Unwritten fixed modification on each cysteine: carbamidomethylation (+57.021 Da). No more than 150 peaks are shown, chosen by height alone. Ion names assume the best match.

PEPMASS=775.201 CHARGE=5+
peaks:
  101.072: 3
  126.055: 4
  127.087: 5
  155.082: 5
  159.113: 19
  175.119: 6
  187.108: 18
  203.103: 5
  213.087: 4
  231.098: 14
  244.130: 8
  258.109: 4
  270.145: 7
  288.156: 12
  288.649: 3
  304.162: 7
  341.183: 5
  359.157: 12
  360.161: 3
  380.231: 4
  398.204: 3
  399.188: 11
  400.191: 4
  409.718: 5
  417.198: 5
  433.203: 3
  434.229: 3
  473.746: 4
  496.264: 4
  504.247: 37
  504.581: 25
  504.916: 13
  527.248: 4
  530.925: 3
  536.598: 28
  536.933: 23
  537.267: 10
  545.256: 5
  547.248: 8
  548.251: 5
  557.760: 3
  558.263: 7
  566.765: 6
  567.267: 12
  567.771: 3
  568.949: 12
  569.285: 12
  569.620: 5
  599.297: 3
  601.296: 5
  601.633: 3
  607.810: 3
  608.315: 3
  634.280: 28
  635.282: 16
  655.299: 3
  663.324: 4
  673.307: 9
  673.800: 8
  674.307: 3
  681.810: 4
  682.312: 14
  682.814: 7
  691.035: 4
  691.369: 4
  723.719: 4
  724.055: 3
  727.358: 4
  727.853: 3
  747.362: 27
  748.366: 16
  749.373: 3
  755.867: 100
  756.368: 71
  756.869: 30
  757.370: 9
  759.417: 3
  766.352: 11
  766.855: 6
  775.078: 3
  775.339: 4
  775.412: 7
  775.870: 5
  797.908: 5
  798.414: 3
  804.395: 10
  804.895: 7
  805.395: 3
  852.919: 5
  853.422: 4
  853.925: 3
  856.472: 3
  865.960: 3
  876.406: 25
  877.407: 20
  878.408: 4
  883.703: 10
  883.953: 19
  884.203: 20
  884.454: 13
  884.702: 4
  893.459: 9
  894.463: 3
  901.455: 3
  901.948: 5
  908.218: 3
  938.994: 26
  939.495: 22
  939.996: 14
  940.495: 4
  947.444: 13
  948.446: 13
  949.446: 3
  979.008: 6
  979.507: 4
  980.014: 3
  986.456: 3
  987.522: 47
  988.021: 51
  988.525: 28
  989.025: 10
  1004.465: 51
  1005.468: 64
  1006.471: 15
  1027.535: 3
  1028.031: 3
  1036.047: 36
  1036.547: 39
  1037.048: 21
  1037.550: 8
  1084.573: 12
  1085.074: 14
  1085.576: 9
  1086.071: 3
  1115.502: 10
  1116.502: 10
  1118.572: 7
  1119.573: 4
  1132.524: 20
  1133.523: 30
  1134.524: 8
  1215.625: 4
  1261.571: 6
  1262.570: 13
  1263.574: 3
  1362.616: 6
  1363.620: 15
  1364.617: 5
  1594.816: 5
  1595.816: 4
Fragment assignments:
y_2	244.130
y_3	341.183
y_4	398.204
y_9	893.459
y_11	1118.572
y_12	1215.625
y_16	1594.816
y_16^2+	797.908
y_19^2+	938.994
y_20^2+	987.522
y_21^2+	1036.047
y_21^3+	691.035
y_22^2+	1084.573
b_5	496.264
b_8^2+	409.718
b_9^2+	473.746
b_12^2+	599.297
b_13^2+	663.324
b_14^2+	727.358
b_15^2+	755.867
b_15^3+	504.247
b_16^2+	804.395
b_16^3+	536.598
b_17^2+	852.919
b_17^3+	568.949
b_18^2+	901.455
b_18^3+	601.296
y_20-NH3^2+	979.008
y_21-NH3^2+	1027.535
b_6-H2O^2+	288.156
b_6-NH3^2+	288.649
GP-CO internal	127.087
GP internal	155.082
PPGK internal	380.231
immonium Q	101.072
b_15^3+ isotope	504.581
b_15^3+ 2nd isotope	504.916
b_16^3+ isotope	536.933
b_16^3+ 2nd isotope	537.267
b_17^3+ isotope	569.285
b_17^3+ 2nd isotope	569.620
b_18^3+ isotope	601.633
y_21^3+ isotope	691.369
b_14^2+ isotope	727.853
b_15^2+ isotope	756.368
b_15^2+ 2nd isotope	756.869
b_15^2+ 3rd isotope	757.370
y_16^2+ isotope	798.414
b_16^2+ isotope	804.895
b_16^2+ 2nd isotope	805.395
b_17^2+ isotope	853.422
b_17^2+ 2nd isotope	853.925
y_9 isotope	894.463
y_19^2+ isotope	939.495
y_19^2+ 2nd isotope	939.996
y_19^2+ 3rd isotope	940.495
y_20-NH3^2+ isotope	979.507
y_20-NH3^2+ 2nd isotope	980.014
y_20^2+ isotope	988.021
y_20^2+ 2nd isotope	988.525
y_20^2+ 3rd isotope	989.025
y_21-NH3^2+ isotope	1028.031
y_21^2+ isotope	1036.547
y_21^2+ 2nd isotope	1037.048
y_21^2+ 3rd isotope	1037.550
y_22^2+ isotope	1085.074
y_22^2+ 2nd isotope	1085.576
y_22^2+ 3rd isotope	1086.071
y_11 isotope	1119.573
y_16 isotope	1595.816
First choice: GRPQGPPQQGGHQQGPPPPPPGKPQGPPPQGGRPQGPPQ
Confidence: 0.99
Calculated monoisotopic mass: 3870.9527 Da; Bond coverage: 19 of 38; From protein: Salivary acidic proline-rich phosphoprotein 1/2 (PRH1, P02810); Position in protein: 123-161

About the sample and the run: The material is from Homo sapiens. Sample details: material: stimulated saliva; extract: LysC and trypsin digest; method: nano-LC C18 reversed phase, Q Exactive HF, top12 DDA HCD. Method used for fragmentation: HCD.